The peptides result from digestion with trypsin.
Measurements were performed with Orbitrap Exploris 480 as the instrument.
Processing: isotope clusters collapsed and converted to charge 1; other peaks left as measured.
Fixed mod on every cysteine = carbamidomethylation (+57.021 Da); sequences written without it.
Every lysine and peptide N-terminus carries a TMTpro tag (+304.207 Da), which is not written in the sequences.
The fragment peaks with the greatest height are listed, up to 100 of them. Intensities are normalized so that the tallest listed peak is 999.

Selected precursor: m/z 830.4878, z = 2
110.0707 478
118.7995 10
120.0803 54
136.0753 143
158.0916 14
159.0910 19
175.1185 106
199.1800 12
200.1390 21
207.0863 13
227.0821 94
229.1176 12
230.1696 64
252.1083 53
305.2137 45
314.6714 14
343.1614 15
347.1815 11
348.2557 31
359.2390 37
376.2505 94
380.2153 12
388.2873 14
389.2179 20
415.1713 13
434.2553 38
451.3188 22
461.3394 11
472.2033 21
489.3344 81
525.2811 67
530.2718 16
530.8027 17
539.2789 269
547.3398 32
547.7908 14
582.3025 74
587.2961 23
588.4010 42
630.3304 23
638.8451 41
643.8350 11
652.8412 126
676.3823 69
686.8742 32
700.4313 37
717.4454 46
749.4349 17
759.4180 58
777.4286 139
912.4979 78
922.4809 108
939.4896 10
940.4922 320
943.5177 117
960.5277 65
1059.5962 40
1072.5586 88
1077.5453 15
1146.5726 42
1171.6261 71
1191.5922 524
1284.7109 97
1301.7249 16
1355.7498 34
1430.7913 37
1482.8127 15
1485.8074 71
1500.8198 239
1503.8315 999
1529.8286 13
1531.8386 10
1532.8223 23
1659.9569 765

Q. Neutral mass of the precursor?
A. Mass (neutral) 1658.961 Da, computed as (m/z − 1.00728) × 2.

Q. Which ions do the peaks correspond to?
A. 175.12 y(1)+ +R | 359.24 y(3)+ +AL | 700.43 y(6)+ +VIE | 943.52 y(9)+ +GGE | 1072.56 y(10)+ +E | 1171.63 y(11)+ +V | 1284.71 y(12)+ +L | 376.25 b(1)+ +A | 489.33 b(2)+ +L | 588.40 b(3)+ +V | 717.45 b(4)+ +E | 960.53 b(7)+ +GGE | 1059.60 b(8)+ +V | 1301.72 b(10)+ +IE | 158.09 y(1)-NH3+ | 348.26 a(1)+ | 461.34 a(2)+ | 1659.96 precursor+ | 305.21 whole tag

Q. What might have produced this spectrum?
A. ALVEGGEVIEALR, secure, 99%

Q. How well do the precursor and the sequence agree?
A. m/z calculated: 830.4837. Resulting error: +5.0 ppm.

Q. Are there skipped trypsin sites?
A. The peptide contains none.

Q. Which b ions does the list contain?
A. b1, b2, b3, b4, b7, b8 and b10.

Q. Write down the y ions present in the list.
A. y1, y3, y6, y9, y10, y11 and y12.